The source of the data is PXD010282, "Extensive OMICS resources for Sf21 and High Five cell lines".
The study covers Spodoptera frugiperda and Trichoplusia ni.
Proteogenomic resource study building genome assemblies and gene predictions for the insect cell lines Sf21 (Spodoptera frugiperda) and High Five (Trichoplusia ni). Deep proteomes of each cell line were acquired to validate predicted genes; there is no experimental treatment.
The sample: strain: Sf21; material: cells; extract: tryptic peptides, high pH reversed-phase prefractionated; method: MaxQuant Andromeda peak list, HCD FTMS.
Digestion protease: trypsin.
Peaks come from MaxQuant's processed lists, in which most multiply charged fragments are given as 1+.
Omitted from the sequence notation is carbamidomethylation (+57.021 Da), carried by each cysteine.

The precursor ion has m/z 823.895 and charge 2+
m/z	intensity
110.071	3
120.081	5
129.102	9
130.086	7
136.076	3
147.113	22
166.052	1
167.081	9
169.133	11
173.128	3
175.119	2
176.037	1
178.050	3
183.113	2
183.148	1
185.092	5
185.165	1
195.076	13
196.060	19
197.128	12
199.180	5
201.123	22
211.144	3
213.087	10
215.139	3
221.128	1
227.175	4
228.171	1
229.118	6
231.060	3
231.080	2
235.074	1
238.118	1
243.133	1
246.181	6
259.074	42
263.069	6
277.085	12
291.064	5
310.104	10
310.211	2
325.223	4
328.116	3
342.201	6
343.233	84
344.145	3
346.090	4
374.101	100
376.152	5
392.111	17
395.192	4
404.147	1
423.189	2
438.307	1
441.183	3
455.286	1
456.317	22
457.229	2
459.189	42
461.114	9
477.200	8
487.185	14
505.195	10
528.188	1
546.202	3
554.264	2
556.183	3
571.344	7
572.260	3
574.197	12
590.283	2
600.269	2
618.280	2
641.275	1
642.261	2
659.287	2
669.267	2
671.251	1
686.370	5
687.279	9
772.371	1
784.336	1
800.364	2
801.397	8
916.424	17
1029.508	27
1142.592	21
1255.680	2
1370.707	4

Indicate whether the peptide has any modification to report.
Yes, the peptide is modified: oxidation on M2.

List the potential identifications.
EM[+15.9949]DIIIDDDDLPVK - firm

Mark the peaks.
129.102 (y1-H2O), 130.086 (y1-NH3), 147.113 (y1), 169.133 (int PV-CO), 183.148 (int LP-CO), 197.128 (int PV), 199.180 (int II-CO), 201.123 (int DI-CO), 211.144 (int LP), 213.087 (b2-CH4SO), 227.175 (int II), 228.171 (y2-H2O), 229.118 (int DI), 231.060 (int DD), 235.074 (int M[+15.9949]D-CO), 246.181 (y2), 259.074 (b2-H2O), 263.069 (int M[+15.9949]D), 277.085 (b2), 310.211 (int LPV), 325.223 (y3-H2O), 328.116 (b3-CH4SO), 342.201 (int DII), 343.233 (y3), 344.145 (int IDD), 346.090 (int DDD), 374.101 (b3-H2O), 376.152 (int M[+15.9949]DI), 392.111 (b3), 438.307 (y4-H2O), 455.286 (int DIII), 456.317 (y4), 457.229 (int IIDD), 461.114 (int DDDD), 477.200 (a4), 487.185 (b4-H2O), 505.195 (b4), 571.344 (y5), 590.283 (a5), 600.269 (b5-H2O), 618.280 (b5), 686.370 (y6), 801.397 (y7), 916.424 (y8), 1029.508 (y9), 1142.592 (y10), 1255.680 (y11), 1370.707 (y12)

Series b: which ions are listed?
b2, b3, b4 and b5.

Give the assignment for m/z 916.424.
mz=916.424; ion=y8; description=the last 8 residues (DDDDLPVK), charge 1+